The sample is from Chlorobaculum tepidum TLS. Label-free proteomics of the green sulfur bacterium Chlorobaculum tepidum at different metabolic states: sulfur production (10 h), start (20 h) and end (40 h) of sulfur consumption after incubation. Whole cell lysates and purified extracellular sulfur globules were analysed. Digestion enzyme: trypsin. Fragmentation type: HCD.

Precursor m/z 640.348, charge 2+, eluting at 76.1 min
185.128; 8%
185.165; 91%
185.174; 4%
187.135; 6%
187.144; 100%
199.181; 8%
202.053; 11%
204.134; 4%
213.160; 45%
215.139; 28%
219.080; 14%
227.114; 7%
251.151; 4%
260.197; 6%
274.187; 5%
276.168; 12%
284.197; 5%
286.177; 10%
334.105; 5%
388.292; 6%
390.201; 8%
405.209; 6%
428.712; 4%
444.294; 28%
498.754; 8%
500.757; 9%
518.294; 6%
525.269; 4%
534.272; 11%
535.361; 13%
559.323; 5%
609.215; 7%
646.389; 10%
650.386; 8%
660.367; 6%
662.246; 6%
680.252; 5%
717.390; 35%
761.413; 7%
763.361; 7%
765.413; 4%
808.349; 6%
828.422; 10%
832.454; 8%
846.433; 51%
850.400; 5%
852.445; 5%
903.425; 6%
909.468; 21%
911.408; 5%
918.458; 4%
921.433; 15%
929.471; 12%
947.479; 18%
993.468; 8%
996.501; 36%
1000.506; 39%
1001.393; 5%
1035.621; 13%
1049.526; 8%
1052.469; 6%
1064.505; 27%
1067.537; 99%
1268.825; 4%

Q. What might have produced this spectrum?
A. VIASGSDDFKIK
Est. probability: 99%
Next best: nothing close

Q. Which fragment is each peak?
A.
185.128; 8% none
185.165; 91% a2
185.174; 4% none
187.135; 6% none
187.144; 100% none
199.181; 8% none
202.053; 11% none
204.134; 4% none
213.160; 45% b2
215.139; 28% none
219.080; 14% none
227.114; 7% none
251.151; 4% none
260.197; 6% y2
274.187; 5% none
276.168; 12% none
284.197; 5% b3
286.177; 10% none
334.105; 5% none
388.292; 6% y3
390.201; 8% none
405.209; 6% none
428.712; 4% none
444.294; 28% none
498.754; 8% y9^2
500.757; 9% none
518.294; 6% none
525.269; 4% y10-H2O^2
534.272; 11% y10^2
535.361; 13% y4
559.323; 5% none
609.215; 7% none
646.389; 10% none
650.386; 8% y5
660.367; 6% none
662.246; 6% none
680.252; 5% none
717.390; 35% none
761.413; 7% none
763.361; 7% none
765.413; 4% y6
808.349; 6% none
828.422; 10% none
832.454; 8% none
846.433; 51% none
850.400; 5% none
852.445; 5% y7
903.425; 6% none
909.468; 21% y8
911.408; 5% none
918.458; 4% none
921.433; 15% none
929.471; 12% none
947.479; 18% none
993.468; 8% none
996.501; 36% y9
1000.506; 39% none
1001.393; 5% none
1035.621; 13% none
1049.526; 8% y10-H2O
1052.469; 6% none
1064.505; 27% none
1067.537; 99% y10
1268.825; 4% none
Likely interfering peptide: TIAM(ox)EGTDGLVR (2+), giving b2 215.139, y2 274.187, b3 286.177, y4 444.294, y5 559.323, y6 660.367, y7 717.390, y8 846.433, y9 993.468, y10 1064.505